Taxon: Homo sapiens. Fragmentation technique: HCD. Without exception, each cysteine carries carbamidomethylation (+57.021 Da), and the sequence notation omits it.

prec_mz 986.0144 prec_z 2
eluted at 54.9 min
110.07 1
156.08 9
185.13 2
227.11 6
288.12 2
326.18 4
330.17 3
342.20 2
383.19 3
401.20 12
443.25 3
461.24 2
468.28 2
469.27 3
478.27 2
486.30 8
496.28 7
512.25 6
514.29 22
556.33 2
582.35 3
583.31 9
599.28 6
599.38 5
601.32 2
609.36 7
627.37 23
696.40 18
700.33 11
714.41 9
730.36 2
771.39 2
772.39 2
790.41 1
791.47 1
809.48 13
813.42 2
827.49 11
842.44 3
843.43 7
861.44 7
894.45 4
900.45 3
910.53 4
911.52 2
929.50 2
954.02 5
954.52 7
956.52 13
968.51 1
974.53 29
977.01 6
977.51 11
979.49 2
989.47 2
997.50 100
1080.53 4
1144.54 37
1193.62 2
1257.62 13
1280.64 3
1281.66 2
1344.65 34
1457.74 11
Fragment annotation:
* 156.08 = y(1)
* 227.11 = y(2)
* 326.18 = y(3)
* 512.25 = y(5)
* 599.28 = y(6)
* 700.33 = y(7)
* 813.42 = y(8)
* 900.45 = y(9)
* 997.50 = y(10)
* 1144.54 = y(11)
* 1257.62 = y(12)
* 1344.65 = y(13)
* 1457.74 = y(14)
* 843.43 = y(16)²⁺
* 185.13 = b(2)
* 401.20 = b(4)
* 514.29 = b(5)
* 627.37 = b(6)
* 714.41 = b(7)
* 827.49 = b(8)
* 974.53 = b(9)
* 979.49 = y(10)-H2O
* 1193.62 = y(12)-CH4SO
* 383.19 = b(4)-H2O
* 496.28 = b(5)-H2O
* 609.36 = b(6)-H2O
* 696.40 = b(7)-H2O
* 809.48 = b(8)-H2O
* 910.53 = b(9)-CH4SO
* 956.52 = b(9)-H2O
* 486.30 = a(5)
* 599.38 = a(6)
* 954.02 = precursor-CH4SO²⁺
* 977.01 = precursor-H2O²⁺
* 288.12 = ATD internal
* 330.17 = TDL internal
* 342.20 = DLL internal
* 443.25 = TDLL internal
* 110.07 = imm(H)
* 954.52 = precursor-CH4SO²⁺ 13C
* 977.51 = precursor-H2O²⁺ 13C
Top hit: LATDLLSLM[Oxidation]PSLTSGEVAH
ID confidence: 0.99
PTMs: oxidation on M9
Theoretical neutral mass: 1970.0030 Da
Precursor mass error: +5.7 ppm
Protein: FAST kinase domain-containing protein 4 (TBRG4, Q969Z0)
Position in protein: 316-334
Protein's organism: Homo sapiens